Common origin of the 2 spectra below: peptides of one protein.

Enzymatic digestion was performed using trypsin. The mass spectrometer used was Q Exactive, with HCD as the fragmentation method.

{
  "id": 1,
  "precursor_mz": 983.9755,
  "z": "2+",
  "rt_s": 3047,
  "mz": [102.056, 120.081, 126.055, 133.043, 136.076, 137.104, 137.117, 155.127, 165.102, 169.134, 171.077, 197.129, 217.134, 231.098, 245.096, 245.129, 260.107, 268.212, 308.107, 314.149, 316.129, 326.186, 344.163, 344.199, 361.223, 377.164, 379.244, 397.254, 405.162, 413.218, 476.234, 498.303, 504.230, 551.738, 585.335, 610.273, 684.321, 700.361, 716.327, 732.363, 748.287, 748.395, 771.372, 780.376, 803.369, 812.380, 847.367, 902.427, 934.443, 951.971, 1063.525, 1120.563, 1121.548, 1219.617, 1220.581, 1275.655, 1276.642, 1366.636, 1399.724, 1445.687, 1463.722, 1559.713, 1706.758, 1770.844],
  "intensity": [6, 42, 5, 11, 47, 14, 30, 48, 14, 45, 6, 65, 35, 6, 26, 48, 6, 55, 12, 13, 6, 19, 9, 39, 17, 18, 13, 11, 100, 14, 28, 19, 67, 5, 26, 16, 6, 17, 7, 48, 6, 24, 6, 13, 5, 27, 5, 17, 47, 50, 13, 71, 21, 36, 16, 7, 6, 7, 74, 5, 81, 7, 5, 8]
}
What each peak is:
155.127 y1 +K(+8)
268.212 y2 +I
397.254 y3 +E
498.303 y4 +T
585.335 y5 +S
748.395 y6 +Y
1120.563 y10
1463.722 y13 +PM(ox)V
732.363 y13^2
812.380 y14^2 +C(cam)
934.443 y16^2 +PF
197.129 b2 +VP
344.199 b3 +F
504.230 b4 +C(cam)
137.117 y1-H2O
379.244 y3-H2O
1399.724 y13-CH4SO
700.361 y13-CH4SO^2
780.376 y14-CH4SO^2
803.369 y14-H2O^2
326.186 b3-H2O
684.321 b6-CH4SO
169.134 a2
476.234 a4
951.971 prec-CH4SO^2
217.134 internal PF-CO
231.098 internal TE
245.096 internal PM(ox)
245.129 internal PF
308.107 internal FC(cam)
344.163 internal PM(ox)V
405.162 internal PFC(cam)
102.056 imm(E)
120.081 imm(F)
133.043 imm(C(cam))
136.076 imm(Y)
Candidate sequences:
  VPFC(cam)PM(ox)VGSEVYSTEIK(+8) - secure

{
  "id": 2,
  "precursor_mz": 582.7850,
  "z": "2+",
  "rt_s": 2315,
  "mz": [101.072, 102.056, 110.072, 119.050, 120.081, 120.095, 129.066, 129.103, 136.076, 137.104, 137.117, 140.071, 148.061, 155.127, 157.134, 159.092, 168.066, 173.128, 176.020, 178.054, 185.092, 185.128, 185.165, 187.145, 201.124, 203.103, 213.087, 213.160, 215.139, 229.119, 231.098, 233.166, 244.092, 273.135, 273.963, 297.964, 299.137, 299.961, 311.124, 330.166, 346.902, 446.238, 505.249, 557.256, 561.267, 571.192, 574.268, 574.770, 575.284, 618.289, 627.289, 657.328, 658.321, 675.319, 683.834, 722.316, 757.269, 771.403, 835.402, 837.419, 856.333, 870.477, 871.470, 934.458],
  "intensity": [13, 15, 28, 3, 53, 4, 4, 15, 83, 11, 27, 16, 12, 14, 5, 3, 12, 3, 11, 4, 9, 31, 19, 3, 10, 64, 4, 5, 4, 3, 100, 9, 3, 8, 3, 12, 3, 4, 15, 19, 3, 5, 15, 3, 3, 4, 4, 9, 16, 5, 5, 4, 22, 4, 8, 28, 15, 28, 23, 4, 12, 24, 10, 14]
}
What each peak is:
185.128 y1 +R(+10)
446.238 y3 +NF
575.284 y4 +E
722.316 y5 +M(ox)
835.402 y6 +L
934.458 y7 +V
231.098 b2 +TE
330.166 b3 +V
658.321 y5-CH4SO
771.403 y6-CH4SO
870.477 y7-CH4SO
213.087 b2-H2O
203.103 a2
574.268 prec-NH3^2
102.056 imm(E)
120.081 imm(F)
Candidate sequences:
  TEVLM(ox)ENFR(+10) - secure

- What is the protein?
  RuvB-like 1 (RUVBL1, Q9Y265, Homo sapiens).

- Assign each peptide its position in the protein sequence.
  VPFCPMVGSEVYSTEIK (91-107), TEVLMENFR (109-117).

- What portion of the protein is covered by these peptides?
  26/456 residues (6%).